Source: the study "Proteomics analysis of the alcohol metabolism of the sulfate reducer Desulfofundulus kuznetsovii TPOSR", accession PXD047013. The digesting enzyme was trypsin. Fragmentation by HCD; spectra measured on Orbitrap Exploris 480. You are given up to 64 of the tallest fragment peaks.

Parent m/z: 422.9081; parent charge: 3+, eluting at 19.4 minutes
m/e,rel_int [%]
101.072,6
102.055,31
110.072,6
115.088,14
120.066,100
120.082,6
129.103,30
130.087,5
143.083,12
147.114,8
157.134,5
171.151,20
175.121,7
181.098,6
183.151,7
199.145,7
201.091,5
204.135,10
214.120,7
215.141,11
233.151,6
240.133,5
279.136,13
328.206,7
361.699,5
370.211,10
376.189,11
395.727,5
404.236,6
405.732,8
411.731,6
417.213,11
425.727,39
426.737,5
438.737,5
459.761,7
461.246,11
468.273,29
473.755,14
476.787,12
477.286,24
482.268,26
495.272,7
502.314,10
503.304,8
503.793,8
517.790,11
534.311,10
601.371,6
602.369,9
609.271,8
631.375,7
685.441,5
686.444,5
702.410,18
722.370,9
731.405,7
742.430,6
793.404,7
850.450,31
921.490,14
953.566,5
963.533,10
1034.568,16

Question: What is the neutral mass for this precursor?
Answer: 1265.702 Da, i.e. (m/z − 1.00728) × 3.

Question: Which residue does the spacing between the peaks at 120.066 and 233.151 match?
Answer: The peaks are 113.085 apart, matching leucine or isoleucine (L/I) with residue mass 113.084.

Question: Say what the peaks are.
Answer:
101.07  immonium Q
102.06  y1-H2O
110.07  immonium H
120.07  y1
215.14  y2-H2O
233.15  y2
361.70  b6++
417.21  b7-NH3++
425.73  b7++
473.76  b8-NH3++
482.27  b8++
517.79  b9++
850.45  b7
963.53  b8
1034.57  b9

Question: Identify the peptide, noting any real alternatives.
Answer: KILHDDQLAIT (very strong)

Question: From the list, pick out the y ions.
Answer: y1 and y2.

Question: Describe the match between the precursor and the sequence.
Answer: The calculated m/z is 422.9066, so the error is +3.6 ppm.

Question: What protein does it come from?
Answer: Aspartate-semialdehyde dehydrogenase (asd, A0A1M6B6U7, Desulfofundulus thermosubterraneus), residues 217 to 227.

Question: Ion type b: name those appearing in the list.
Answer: b6, b7, b8 and b9.